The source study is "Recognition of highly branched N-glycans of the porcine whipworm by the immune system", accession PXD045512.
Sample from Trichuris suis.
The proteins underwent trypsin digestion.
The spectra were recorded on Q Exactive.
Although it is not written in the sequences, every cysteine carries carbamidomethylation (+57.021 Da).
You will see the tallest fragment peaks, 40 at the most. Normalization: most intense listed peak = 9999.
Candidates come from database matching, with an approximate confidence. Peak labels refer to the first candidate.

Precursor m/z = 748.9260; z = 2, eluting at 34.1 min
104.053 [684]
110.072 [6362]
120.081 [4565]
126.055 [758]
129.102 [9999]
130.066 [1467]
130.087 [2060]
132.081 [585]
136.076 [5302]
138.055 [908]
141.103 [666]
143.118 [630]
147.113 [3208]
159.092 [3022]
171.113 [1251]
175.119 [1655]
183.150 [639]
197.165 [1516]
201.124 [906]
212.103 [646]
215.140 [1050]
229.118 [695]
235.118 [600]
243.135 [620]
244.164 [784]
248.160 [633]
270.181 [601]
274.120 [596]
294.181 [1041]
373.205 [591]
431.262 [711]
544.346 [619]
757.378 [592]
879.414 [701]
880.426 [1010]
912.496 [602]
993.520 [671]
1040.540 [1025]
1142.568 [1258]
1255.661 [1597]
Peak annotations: [(147.113, "y1 +K"), (294.181, "y2 +F"), (1142.568, "y10"), (1255.661, "y11 +I"), (129.102, "y1-H2O"), (130.087, "y1-NH3"), (120.081, "immonium F")]
Likeliest peptide: KIITEEGFTALFK, 90%
Molecular formula: C71H113N15O20
Calculated monoisotopic mass: 1495.8286 Da
Explained intensity: 38%
Backbone bonds with an ion: 4 of 12
From protein: ADP/ATP translocase (M513_12527, A0A085MX83)
Protein positions: 282-294
Taxon: Trichuris suis
Order not fixed by the main ion series: K1-I2, T4-L11